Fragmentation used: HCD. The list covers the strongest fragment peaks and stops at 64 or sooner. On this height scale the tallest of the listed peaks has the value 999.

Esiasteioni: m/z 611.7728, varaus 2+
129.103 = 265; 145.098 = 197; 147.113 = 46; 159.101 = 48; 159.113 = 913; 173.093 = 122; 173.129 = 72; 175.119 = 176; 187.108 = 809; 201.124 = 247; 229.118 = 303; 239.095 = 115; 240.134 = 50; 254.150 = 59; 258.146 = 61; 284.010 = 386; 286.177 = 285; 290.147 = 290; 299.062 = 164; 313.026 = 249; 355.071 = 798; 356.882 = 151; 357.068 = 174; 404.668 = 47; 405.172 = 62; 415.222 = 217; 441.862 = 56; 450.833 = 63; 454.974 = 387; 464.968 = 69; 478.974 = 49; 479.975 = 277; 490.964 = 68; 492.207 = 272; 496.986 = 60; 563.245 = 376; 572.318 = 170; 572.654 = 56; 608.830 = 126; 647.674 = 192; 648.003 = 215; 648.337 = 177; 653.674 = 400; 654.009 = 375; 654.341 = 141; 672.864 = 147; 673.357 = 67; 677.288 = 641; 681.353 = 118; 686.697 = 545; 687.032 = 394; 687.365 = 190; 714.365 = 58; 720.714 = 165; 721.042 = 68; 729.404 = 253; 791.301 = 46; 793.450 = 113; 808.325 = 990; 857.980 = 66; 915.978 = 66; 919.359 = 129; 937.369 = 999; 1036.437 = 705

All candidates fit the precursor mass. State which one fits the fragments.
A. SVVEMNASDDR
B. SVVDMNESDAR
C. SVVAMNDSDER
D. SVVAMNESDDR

A, that is, SVVEMNASDDR. Totals of matched b and y ions: 13 for A, 5 for B, 5 for C and 8 for D.

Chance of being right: 99%
Peak assignments: {"y1": 175.119, "y2": 290.147, "y3": 405.172, "y4": 492.207, "y5": 563.245, "y6": 677.288, "y7": 808.325, "y7++": 404.668, "y8": 937.369, "y9": 1036.437, "b2": 187.108, "b3": 286.177, "b4": 415.222, "y7-NH3": 791.301, "y8-H2O": 919.359, "a2": 159.113, "internal VE-CO": 201.124, "internal VE": 229.118}